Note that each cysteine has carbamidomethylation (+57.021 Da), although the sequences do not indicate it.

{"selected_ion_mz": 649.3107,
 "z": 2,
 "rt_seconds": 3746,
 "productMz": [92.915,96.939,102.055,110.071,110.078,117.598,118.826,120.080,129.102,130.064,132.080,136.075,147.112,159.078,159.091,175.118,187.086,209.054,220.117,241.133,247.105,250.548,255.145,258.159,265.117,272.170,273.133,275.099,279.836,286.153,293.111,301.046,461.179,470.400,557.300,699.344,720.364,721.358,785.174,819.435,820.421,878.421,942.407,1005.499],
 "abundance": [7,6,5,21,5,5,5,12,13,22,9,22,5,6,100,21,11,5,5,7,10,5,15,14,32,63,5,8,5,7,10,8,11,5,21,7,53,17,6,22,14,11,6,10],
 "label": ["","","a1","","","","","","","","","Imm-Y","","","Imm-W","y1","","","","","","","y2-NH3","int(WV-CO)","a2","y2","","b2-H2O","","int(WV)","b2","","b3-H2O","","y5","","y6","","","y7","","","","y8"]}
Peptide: EYWVYGVEPR, probability 99%
Error: -5.4 ppm; Share of listed intensity explained: 63%; Precursor neutral mass: 1296.607 Da

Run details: Sample species: Nitrospira moscoviensis. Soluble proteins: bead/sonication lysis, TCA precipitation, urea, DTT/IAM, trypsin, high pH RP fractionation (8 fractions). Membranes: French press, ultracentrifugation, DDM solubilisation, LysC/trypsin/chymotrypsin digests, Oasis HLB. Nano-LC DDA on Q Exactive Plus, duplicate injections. Experimental condition: run type: fraction series; strain: M-1; genome: NZ_CP011801.1; material: cells; medium: NOB mineral salts medium with nitrite; setting: membrane bioreactor, steady state; extract: soluble protein fraction, high pH reversed-phase fractionated; fraction: high pH fraction 8. Enzyme used for proteolysis: trypsin.